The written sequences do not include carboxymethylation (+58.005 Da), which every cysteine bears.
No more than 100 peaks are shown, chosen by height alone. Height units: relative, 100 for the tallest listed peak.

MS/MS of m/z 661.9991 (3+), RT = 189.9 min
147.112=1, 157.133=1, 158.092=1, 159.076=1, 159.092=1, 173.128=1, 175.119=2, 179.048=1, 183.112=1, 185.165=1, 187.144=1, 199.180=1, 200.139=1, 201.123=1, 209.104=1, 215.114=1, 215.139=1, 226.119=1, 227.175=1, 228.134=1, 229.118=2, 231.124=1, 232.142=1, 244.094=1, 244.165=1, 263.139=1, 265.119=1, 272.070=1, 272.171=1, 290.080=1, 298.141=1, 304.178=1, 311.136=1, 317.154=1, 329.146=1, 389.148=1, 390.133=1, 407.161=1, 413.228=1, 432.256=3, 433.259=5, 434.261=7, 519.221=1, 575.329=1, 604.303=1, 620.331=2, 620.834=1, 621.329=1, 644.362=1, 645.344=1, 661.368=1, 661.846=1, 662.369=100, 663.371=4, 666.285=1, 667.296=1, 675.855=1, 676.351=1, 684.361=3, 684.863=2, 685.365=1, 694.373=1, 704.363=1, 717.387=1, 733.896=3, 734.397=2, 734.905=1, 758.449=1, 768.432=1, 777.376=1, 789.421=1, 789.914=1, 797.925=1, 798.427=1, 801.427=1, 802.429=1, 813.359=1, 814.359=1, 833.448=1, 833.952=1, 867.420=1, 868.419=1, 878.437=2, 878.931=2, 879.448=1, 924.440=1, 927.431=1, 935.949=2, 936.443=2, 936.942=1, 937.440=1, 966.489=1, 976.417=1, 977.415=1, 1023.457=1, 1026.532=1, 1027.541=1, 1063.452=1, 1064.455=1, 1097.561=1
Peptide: LDCQVQGRPQPEITWR (0.90)
Formula: C85H134N26O27S; Error: +6.2 ppm; Intensity explained: 20%; Measured neutral mass: 1982.975 Da; Residues whose order the peaks leave open: G7-R8, P9-Q10, I13-W15
Annotation:
ion	m/z
y1	175.119
y4	575.329
y5	704.363
y6	801.427
y8	1026.532
y10 2+	620.331
y11 2+	684.361
y12 2+	733.896
y13 2+	797.925
y14 2+	878.437
y15 2+	935.949
b2	229.118
b3	390.133
y1-NH3	158.092
y11-NH3 2+	675.855
y13-NH3 2+	789.421
y15-NH3 2+	927.431
a2	201.123
internal CQV	389.148
immonium W	159.092
y10 2+ M+1	620.834
y11-NH3 2+ M+1	676.351
y11 2+ M+1	684.863
y11 2+ M+2	685.365
y12 2+ M+1	734.397
y12 2+ M+2	734.905
y13 2+ M+1	798.427
y6 M+1	802.429
y14 2+ M+1	878.931
y15 2+ M+1	936.443
y15 2+ M+2	936.942
y15 2+ M+3	937.440
y8 M+1	1027.541

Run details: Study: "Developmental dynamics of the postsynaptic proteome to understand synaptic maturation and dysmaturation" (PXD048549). Species listed for the study: Callithrix jacchus and Mus musculus. Conditions of this sample: health: normal; time: adult; extract: postsynaptic density fraction. Proteins were subjected to digestion with trypsin. MS/MS on Q Exactive HF-X, fragmentation by HCD.